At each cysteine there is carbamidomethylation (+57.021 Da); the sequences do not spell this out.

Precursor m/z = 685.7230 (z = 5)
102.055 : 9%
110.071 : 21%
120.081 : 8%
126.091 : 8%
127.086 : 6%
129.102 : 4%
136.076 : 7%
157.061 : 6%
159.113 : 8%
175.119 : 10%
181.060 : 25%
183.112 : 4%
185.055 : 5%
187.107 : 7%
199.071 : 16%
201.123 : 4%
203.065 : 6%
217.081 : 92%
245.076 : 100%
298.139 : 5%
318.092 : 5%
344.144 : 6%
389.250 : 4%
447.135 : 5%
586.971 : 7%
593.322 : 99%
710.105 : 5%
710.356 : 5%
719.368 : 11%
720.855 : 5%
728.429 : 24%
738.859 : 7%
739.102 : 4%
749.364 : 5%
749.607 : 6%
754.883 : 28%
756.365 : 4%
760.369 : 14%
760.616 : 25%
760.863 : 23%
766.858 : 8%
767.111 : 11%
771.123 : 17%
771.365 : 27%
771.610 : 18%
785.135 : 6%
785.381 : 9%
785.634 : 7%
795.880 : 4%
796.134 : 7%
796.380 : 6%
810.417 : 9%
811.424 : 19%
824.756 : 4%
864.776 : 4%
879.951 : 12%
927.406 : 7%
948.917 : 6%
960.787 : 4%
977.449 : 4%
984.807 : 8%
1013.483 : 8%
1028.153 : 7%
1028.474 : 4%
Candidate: DEVSDDEYHELYK[+43.0058]HIAHDWRDPLETIR, 35%; or anything else, 65%
Neutral mass: 3423.579 Da
Fragment matches:
102.055 : 9% <imm(E)>
110.071 : 21% <imm(H)>
120.081 : 8% <unknown>
126.091 : 8% <unknown>
127.086 : 6% <unknown>
129.102 : 4% <unknown>
136.076 : 7% <imm(Y)>
157.061 : 6% <unknown>
159.113 : 8% <int. VS-CO>
175.119 : 10% <y1>
181.060 : 25% <unknown>
183.112 : 4% <unknown>
185.055 : 5% <int. SD-H2O>
187.107 : 7% <int. VS>
199.071 : 16% <unknown>
201.123 : 4% <unknown>
203.065 : 6% <int. SD>
217.081 : 92% <a2>
245.076 : 100% <b2>
298.139 : 5% <unknown>
318.092 : 5% <int. SDD>
344.144 : 6% <b3>
389.250 : 4% <y3>
447.135 : 5% <int. SDDE>
586.971 : 7% <y14 3+>
593.322 : 99% <y9 2+>
710.105 : 5% <unknown>
710.356 : 5% <y11-H2O 2+>
719.368 : 11% <y11 2+>
720.855 : 5% <unknown>
728.429 : 24% <y6>
738.859 : 7% <unknown>
739.102 : 4% <unknown>
749.364 : 5% <unknown>
749.607 : 6% <unknown>
754.883 : 28% <y12 2+>
756.365 : 4% <unknown>
760.369 : 14% <unknown>
760.616 : 25% <unknown>
760.863 : 23% <unknown>
766.858 : 8% <unknown>
767.111 : 11% <unknown>
771.123 : 17% <unknown>
771.365 : 27% <unknown>
771.610 : 18% <unknown>
785.135 : 6% <unknown>
785.381 : 9% <unknown>
785.634 : 7% <unknown>
795.880 : 4% <unknown>
796.134 : 7% <unknown>
796.380 : 6% <unknown>
810.417 : 9% <unknown>
811.424 : 19% <y13 2+>
824.756 : 4% <y19 3+>
864.776 : 4% <unknown>
879.951 : 12% <y14 2+>
927.406 : 7% <unknown>
948.917 : 6% <unknown>
960.787 : 4% <unknown>
977.449 : 4% <unknown>
984.807 : 8% <unknown>
1013.483 : 8% <unknown>
1028.153 : 7% <unknown>
1028.474 : 4% <unknown>

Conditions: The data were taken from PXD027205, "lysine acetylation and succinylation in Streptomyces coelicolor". This sample is of Streptomyces coelicolor origin. Recorded for this sample: strain: M145; material: mycelium cells; medium: TSB with 50 mM glucose; time: log phase, 2 days. Proteolysis was carried out with trypsin. Tandem mass spectra were obtained on Q Exactive HF-X by means of HCD fragmentation.